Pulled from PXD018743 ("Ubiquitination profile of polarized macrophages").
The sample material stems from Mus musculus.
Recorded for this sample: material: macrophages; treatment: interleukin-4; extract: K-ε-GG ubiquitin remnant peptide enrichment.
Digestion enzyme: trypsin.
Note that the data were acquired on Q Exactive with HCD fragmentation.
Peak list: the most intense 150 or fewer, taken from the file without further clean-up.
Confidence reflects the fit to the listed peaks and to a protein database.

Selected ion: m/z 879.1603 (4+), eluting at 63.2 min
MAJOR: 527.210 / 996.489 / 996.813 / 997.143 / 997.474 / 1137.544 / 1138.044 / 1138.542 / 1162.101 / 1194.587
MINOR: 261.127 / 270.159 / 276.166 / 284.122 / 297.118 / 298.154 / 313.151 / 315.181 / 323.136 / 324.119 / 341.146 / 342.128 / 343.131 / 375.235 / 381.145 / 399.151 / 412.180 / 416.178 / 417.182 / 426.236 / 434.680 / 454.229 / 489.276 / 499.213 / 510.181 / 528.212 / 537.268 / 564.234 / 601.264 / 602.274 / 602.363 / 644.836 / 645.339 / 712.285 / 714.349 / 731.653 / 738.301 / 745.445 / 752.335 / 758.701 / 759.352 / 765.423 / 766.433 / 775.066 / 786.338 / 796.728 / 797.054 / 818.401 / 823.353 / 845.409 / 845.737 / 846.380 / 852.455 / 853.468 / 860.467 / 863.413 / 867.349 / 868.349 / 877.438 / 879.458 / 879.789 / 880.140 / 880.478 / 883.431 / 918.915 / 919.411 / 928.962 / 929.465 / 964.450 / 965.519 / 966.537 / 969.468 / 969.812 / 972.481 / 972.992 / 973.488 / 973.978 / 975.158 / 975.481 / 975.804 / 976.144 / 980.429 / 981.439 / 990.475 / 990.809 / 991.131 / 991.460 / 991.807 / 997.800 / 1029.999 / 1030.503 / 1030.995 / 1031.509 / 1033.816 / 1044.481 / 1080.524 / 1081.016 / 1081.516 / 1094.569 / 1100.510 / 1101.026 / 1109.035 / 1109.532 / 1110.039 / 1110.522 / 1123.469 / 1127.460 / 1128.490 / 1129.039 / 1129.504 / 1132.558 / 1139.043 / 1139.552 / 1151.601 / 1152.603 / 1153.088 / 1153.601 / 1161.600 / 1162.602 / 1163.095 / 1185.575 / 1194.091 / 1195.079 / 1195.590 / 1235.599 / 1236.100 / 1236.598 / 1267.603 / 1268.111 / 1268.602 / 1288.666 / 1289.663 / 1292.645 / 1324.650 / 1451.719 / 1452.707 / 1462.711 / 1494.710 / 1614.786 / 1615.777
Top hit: DPEGQPGGELM[Oxidation]LGGTDSK[GG]YYHGELSYLNVTR (near certain, 99%)
Calculated monoisotopic mass: 3512.6154 Da | Bonds covered: 24 of 30 | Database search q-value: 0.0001
Interpreted peaks: y2 276.166; internal PEG 284.122; b3-H2O 324.119; internal PGGE 341.146; b3 342.128; b3 13C 343.131; y3 375.235; b4-H2O 381.145; b4 399.151; internal PEGQ 412.180; internal PGGEL 454.229; y4 489.276; a5 499.213; b5-NH3 510.181; b5 527.210; b5 13C 528.212; internal PGGELM[Oxidation] 601.264; y5 602.363; y11 2+ 644.836; y11 2+ 13C 645.339; b8 738.301; y19 3+ 758.701; y6 765.423; y6 13C 766.433; y21 3+ 845.409; y21 3+ 13C 845.737; y7 852.455; b9 867.349; b9 13C 868.349; y14 2+ 928.962; y14 2+ 13C 929.465; y15 2+ 972.481; b10 980.429; b10 13C 981.439; y26 3+ 996.489; y16 2+ 1029.999; y16 2+ 13C 1030.503; y17 2+ 1080.524; y9 1094.569; y18-NH3 2+ 1100.510; y18 2+ 1109.035; y18 2+ 13C 1109.532; y18 2+ 13C2 1110.039; b11 1127.460; y19-NH3 2+ 1129.039; y19 2+ 1137.544; y19 2+ 13C 1138.044; y19 2+ 13C2 1138.542; y19 2+ 13C3 1139.043; y10 1151.601; y10 13C 1152.603; y10 13C2 1153.601; y20-NH3 2+ 1185.575; y20 2+ 1194.091; y20 2+ 13C 1194.587; y20 2+ 13C2 1195.079; y20 2+ 13C3 1195.590; y21-CH4SO 2+ 1235.599; y21-CH4SO 2+ 13C 1236.100; y21-CH4SO 2+ 13C2 1236.598; y21 2+ 1267.603; y21 2+ 13C 1268.111; y21 2+ 13C2 1268.602; y11 1288.666; y11 13C 1289.663; y12 1451.719; y13 1614.786